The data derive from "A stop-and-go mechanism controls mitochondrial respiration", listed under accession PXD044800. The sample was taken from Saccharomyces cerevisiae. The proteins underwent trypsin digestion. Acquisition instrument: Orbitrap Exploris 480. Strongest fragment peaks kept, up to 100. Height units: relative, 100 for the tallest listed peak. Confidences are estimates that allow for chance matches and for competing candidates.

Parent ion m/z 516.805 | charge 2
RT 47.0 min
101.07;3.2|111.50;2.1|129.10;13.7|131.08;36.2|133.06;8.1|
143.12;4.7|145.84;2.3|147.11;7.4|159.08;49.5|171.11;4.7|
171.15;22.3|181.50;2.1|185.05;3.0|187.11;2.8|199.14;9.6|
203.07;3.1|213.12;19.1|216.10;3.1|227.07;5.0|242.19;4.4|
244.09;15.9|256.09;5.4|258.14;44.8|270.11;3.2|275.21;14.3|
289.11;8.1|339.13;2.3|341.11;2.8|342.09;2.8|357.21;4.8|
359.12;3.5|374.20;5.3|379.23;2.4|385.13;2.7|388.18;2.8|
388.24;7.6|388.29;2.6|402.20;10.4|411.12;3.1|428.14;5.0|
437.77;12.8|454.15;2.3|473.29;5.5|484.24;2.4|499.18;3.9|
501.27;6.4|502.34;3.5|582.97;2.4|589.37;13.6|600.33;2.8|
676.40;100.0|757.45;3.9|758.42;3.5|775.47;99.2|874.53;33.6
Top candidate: SAVVSSNIKK
Confidence: very high, 99%
Other contenders: none close
Modifications: none | Molecular formula: C44H81N13O15 | Cleavages seen: 9 of 9 | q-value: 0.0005 | Taxon: Saccharomyces cerevisiae | Observed mass: 1031.595 Da | Termini: one end was not made by the enzyme
What each peak is:
y1 147.11
y2 275.21
y3 388.29
y4 502.34
y5 589.37
y6 676.40
y7 775.47
y7²⁺ 388.24
y8 874.53
y8²⁺ 437.77
y9²⁺ 473.29
b2 159.08
b3 258.14
b4 357.21
y1-H2O 129.10
y7-H2O 757.45
y7-H2O²⁺ 379.23
a2 131.08
int AV-CO 143.12
int AV 171.11
int VV-CO 171.15
int VS 187.11
int VV 199.14
int IK 242.19
int SSN 289.11
int VSSN 388.18
int SSNI 402.20